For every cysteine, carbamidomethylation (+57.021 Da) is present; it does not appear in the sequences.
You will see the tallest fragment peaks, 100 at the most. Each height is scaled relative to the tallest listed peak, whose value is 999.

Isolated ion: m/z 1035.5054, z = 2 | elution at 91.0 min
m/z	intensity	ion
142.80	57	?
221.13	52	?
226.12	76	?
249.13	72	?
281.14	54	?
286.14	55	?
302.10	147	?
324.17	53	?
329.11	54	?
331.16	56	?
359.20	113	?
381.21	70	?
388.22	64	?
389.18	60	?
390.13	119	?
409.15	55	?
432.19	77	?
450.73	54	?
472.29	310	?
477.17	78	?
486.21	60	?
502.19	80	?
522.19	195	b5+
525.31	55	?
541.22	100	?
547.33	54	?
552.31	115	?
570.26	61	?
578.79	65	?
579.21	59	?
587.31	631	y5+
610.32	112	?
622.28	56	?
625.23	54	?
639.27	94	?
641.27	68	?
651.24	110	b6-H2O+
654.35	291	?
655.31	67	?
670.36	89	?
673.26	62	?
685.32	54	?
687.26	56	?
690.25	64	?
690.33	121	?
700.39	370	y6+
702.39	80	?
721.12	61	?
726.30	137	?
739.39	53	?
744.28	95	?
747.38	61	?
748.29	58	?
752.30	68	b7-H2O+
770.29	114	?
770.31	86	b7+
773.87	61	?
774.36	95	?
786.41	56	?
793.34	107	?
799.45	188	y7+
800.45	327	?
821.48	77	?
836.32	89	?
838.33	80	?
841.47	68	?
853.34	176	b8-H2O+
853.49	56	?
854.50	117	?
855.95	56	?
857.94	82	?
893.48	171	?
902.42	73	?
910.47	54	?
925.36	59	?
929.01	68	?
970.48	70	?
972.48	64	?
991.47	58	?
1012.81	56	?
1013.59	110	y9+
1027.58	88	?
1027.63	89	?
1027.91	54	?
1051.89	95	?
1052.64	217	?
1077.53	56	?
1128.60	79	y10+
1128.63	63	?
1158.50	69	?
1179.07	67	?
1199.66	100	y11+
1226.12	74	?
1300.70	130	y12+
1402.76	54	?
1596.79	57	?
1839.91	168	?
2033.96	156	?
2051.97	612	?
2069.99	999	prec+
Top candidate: MTSSDFTTADTLVLDIDPK
Assignment confidence: 90%
Could also be: -
PTMs: none | Molecular formula: C89H144N20O34S | Calculated monoisotopic mass: 2068.9875 Da | Precursor error: +4.2 ppm | Cleavages seen: 8 of 18 | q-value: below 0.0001

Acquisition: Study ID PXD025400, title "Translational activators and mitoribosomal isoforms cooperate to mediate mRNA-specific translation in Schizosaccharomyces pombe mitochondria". Origin (species): Schizosaccharomyces pombe 927. Conditions of this sample: material: mitochondria; extract: anti-cMyc immunoprecipitate. The proteins were cleaved with trypsin. Mass spectrometer: timsTOF Pro.